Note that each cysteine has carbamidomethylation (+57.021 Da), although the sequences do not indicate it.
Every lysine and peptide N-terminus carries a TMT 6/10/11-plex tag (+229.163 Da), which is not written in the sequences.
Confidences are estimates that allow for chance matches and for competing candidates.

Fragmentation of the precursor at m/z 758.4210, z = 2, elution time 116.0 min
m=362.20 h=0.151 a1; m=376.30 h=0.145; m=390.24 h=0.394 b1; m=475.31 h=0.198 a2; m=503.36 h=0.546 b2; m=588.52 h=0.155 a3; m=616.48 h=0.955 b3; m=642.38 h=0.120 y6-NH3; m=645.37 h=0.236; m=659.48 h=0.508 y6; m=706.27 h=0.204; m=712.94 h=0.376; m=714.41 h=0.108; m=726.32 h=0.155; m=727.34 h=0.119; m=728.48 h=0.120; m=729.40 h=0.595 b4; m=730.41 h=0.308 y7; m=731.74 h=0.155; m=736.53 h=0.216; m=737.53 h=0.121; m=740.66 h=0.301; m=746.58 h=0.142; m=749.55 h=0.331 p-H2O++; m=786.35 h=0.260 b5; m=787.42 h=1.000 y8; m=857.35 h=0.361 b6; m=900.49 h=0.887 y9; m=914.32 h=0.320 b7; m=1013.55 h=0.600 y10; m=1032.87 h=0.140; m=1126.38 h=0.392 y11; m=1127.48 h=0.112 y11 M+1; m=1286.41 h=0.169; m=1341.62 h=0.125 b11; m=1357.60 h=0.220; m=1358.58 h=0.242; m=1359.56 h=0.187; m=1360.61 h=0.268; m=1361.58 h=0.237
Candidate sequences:
1) CLIIGAGPCGLR, 99%
Molecular formula: C62[13C]4H115N18[15N]O17S2
Error: +0.7 ppm
Explained intensity: 68%
Protein's organism: Homo sapiens
Stretches of unproven order: P8-L11

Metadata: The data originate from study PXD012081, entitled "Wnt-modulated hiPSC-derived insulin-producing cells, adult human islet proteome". The biological source of the sample is Homo sapiens. Recorded for this sample: run type: fraction series; material: hiPSC-derived pancreatic endocrine cells and adult pancreatic islets (mixed in TMT pool); extract: basic pH reversed-phase peptide fraction. Peptides were generated by digestion with trypsin. Instrument and fragmentation method: Orbitrap Fusion, CID. The fragment scans are low resolution (about ±0.5 m/z).